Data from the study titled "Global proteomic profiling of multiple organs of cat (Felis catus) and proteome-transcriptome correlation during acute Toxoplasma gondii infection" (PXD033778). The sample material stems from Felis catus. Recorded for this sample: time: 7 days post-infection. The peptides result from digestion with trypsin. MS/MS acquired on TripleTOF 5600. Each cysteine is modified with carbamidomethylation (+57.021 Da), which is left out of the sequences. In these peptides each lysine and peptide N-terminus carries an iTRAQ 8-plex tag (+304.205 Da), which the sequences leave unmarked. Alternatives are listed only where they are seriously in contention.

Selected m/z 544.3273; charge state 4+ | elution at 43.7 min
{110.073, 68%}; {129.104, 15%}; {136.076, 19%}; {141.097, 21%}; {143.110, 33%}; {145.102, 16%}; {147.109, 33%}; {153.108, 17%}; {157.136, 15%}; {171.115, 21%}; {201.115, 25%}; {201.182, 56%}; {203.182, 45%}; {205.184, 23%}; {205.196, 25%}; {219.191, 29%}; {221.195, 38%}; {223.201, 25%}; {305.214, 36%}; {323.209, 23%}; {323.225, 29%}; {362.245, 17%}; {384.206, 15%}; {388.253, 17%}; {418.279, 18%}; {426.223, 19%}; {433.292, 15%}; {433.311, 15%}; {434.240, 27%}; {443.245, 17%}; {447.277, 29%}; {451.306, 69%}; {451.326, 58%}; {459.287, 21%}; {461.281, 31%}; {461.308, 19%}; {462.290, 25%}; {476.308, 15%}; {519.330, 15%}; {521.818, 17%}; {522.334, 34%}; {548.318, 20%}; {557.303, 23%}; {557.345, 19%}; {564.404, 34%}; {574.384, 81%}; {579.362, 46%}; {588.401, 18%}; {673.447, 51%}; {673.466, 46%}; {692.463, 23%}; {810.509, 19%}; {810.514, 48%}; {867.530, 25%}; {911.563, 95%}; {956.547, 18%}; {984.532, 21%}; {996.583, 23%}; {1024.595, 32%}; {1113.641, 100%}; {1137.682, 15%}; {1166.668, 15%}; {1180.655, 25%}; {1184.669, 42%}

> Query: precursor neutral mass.
2173.280 Da, obtained as 4 × (m/z − 1.00728).

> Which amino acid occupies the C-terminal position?
K (lysine).

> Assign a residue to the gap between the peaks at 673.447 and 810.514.
Difference 137.067, in line with histidine (H) (residue mass 137.059).

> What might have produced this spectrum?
{"GVIVHTMAAVQALGAK": 0.99}

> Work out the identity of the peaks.
451.326 [y1+] | 692.463 [y4+] | 461.308 [b2+] | 574.384 [b3+] | 673.447 [b4+] | 810.514 [b5+] | 911.563 [b6+] | 1113.641 [b8+] | 1184.669 [b9+] | 447.277 [b6-H2O++] | 1024.595 [b7-H2O+] | 548.318 [b8-H2O++] | 1166.668 [b9-H2O+] | 433.311 [a2+] | 110.073 [imm. H] | 305.214 [whole tag]